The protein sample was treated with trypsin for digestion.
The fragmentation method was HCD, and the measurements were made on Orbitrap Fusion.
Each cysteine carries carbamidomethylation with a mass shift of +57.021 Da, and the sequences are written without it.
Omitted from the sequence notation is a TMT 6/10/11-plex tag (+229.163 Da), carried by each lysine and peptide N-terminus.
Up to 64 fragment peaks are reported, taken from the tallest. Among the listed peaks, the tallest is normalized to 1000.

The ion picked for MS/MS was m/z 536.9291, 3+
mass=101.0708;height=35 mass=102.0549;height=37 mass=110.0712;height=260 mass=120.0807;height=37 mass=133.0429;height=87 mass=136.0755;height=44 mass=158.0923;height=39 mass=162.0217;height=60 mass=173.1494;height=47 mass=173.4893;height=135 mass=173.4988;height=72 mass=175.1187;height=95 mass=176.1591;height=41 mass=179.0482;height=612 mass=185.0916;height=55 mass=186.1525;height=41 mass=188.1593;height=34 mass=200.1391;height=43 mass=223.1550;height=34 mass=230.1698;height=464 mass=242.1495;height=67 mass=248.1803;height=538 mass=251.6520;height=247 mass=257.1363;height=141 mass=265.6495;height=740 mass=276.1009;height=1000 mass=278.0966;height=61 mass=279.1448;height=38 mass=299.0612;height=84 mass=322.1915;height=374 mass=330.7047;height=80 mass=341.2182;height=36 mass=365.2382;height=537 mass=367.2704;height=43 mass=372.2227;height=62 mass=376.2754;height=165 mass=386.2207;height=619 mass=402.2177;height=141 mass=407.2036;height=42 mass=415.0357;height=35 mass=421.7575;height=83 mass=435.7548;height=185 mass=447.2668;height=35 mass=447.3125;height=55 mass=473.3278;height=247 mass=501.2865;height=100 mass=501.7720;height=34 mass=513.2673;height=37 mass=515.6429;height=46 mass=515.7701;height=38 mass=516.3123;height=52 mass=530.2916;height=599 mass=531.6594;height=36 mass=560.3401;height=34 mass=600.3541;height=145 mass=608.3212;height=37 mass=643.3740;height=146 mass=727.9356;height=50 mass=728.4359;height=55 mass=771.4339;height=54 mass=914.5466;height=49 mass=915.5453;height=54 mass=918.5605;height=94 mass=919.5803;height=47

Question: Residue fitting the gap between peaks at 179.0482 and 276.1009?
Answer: The distance between the peaks is 97.0527, which fits the residue mass of proline (P), 97.0528.

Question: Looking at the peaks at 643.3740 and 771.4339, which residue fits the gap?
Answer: It works out to 128.0599, which fits glutamine (Q) (residue mass 128.0586).

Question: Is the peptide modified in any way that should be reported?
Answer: Modifications to report: none.

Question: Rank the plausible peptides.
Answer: YHIQVCTTTPC, 99%

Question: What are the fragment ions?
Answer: y2 (276.1009) | b2++ (265.6495) | b4++ (386.2207) | y1 (179.0482) | b2 (530.2916) | a1 (365.2382) | whole tag (230.1698) | b3++ (322.1915) | immonium H (110.0712) | b5++ (435.7548) | b3 (643.3740) | immonium C(cam) (133.0429) | internal-IQ (242.1495) | b4 (771.4339) | immonium Y (136.0755) | b6++ (515.7701) | internal-IQV (341.2182) | immonium Q (101.0708)

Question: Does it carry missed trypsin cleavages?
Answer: No site was missed.

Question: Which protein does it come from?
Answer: NADH dehydrogenase [ubiquinone] flavoprotein 2, mitochondrial (A0A8D1U1D7), residues 130 to 140; number of other genes with the same peptide: 8.